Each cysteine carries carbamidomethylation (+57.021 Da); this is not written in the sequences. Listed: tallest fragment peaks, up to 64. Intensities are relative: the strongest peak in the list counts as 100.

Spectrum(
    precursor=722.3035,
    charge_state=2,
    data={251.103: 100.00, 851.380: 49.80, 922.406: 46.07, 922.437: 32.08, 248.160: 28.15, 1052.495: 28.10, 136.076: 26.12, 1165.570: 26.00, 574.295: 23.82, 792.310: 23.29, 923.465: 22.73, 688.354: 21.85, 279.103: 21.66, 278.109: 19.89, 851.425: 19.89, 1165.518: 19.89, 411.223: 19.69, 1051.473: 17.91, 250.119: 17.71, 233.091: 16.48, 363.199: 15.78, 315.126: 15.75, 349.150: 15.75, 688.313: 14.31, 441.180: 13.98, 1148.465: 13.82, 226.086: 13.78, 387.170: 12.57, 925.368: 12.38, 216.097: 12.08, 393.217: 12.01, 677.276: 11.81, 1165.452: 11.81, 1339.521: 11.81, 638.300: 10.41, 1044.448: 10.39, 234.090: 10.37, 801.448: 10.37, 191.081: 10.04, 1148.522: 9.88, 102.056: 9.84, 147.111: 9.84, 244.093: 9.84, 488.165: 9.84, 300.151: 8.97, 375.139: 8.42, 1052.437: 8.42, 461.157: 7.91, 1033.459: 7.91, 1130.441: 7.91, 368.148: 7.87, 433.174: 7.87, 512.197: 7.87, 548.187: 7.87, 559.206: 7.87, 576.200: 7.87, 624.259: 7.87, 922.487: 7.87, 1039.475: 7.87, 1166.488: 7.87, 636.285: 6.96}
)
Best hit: DYNEAYNYYTK
Chance of being right: 99%
Modifications: none | Formula: C66H86N14O23 | Theoretical neutral mass: 1442.5990 Da | Intensity explained: 41% | Bonds covered: 8 of 10 | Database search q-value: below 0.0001 | Source protein: DnaJ homolog subfamily C member 7 (DNAJC7, Q99615) | Protein positions: 43-53 | Residues the ladder does not order: D1-Y2, Y6-N7
Fragment assignments:
- imm(E), 102.056
- imm(Y), 136.076
- y1, 147.111
- y2, 248.160
- a2, 251.103
- b2, 279.103
- int(AYN), 349.150
- y3-H2O, 393.217
- y3, 411.223
- int(YNY), 441.180
- y4, 574.295
- b5-NH3, 576.200
- y6, 851.380
- y7, 922.437
- y8-H2O, 1033.459
- y8, 1051.473
- y9, 1165.518

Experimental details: Material from Homo sapiens was analysed. Sample conditions: material: induced pluripotent stem cells; strain: 32R1-P32. The enzyme used for digestion was trypsin. Measurements were performed with TripleTOF 5600 as the instrument.